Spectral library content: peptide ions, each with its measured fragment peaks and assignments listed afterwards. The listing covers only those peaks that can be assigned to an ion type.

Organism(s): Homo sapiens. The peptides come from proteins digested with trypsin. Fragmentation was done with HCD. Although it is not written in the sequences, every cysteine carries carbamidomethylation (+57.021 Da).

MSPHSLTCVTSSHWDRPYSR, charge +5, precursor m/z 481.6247
104.053 50 M immonium
110.072 35 H immonium
133.043 21 C(cam) immonium
136.076 16 Y immonium
175.119 26 y1
185.092 9 int. SP
191.085 17 a2
219.080 7 b2
225.099 10 int. HS
235.120 15 int. PH
339.687 8 y5^2
372.849 9 y8^3
464.552 8 y11^3
490.242 18 y7^2
522.270 16 y4
558.771 13 y8^2
602.287 29 y9^2
637.293 8 y10-NH3^2
645.803 54 y10^2
678.375 16 y5
687.318 9 y11-H2O^2
687.821 16 y11-NH3^2
696.326 100 y11^2
745.859 30 y12^2
825.888 12 y13^2
Conf.: firm, 99%

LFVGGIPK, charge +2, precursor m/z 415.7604
120.081 48 F immonium
129.102 14 y1-H2O
130.087 3 y1-NH3
143.118 4 int. GI-CO
147.113 8 y1
157.097 1 int. VG
171.113 2 int. GI
214.119 8 int. VGG
219.150 6 int. FV-CO
226.155 12 y2-H2O
227.139 2 y2-NH3
228.134 2 int. GGI
233.165 55 a2
244.166 100 y2
247.145 2 int. FV
261.160 16 b2
325.187 1 int. GGIP
327.204 3 int. VGGI
357.250 2 y3
361.188 5 int. FVGG
396.261 1 y4-H2O
446.277 7 a5
471.293 19 y5
474.271 2 b5
570.362 24 y6
717.431 9 y7
Conf.: firm, 99%

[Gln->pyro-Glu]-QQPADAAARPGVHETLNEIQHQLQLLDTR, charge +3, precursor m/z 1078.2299
175.119 8 y1
240.097 4 b2
266.124 4 int. QH
276.166 100 y2
284.124 16 int. PAD
337.150 6 b3
355.161 5 int. PADA
391.192 8 y3
504.276 8 y4
523.214 6 b5
562.313 10 y9^2
594.251 7 b6
617.365 7 y5
617.831 4 y10-NH3^2
641.816 8 b13^2
706.337 10 b14^2
745.419 12 y6
747.856 7 b15-H2O^2
756.861 11 b15^2
804.396 4 b16-H2O^2
813.401 5 b16^2
858.503 25 y7
870.424 12 b17^2
892.425 19 b9
911.493 5 y15^2
926.438 5 b18-NH3^2
934.946 28 b18^2
986.561 27 y8
991.488 11 b19^2
998.520 6 y27^3
1044.546 4 y17^2
1046.507 4 b11
1055.515 9 b20^2
1072.545 18 parent-NH3^3
1117.573 4 a12
1123.620 34 y9
1124.047 5 b21^2
1145.568 11 b12
1171.114 4 y20^2
1188.075 11 b22^2
1234.658 6 y10-NH3
1244.618 4 b23^2
1251.677 26 y10
1282.629 6 b13
1308.650 6 b24^2
1364.762 12 y11
1411.662 6 b14
1413.231 4 y25^2
1470.734 6 b27-NH3^2
1479.243 20 b27^2
1493.804 5 y12
1497.279 4 y27^2
1607.844 9 y13
1868.882 5 b18
1981.970 4 b19
Conf.: firm, 99%

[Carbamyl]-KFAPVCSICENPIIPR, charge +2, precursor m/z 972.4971
141.101 4 int. AP-CO
169.097 4 int. AP
169.133 23 int. PV-CO
172.107 6 b1
175.118 18 y1
197.128 14 int. PV
255.143 11 y2-NH3
272.171 86 y2
301.166 13 b2-H2O
302.149 6 b2-NH3
319.176 4 b2
357.159 20 int. PVC
373.187 17 b3-NH3
385.257 16 y3
390.214 18 b3
444.194 5 int. PVCS
470.240 4 b4-NH3
595.397 26 y5
709.438 25 y6
838.479 14 y7
998.516 41 y8
1111.591 16 y9
1198.634 35 y10
1358.658 41 y11
1457.714 7 y12
1554.775 83 y13
1555.775 100 y13 isotope
1625.812 15 y14
Conf.: firm, 99%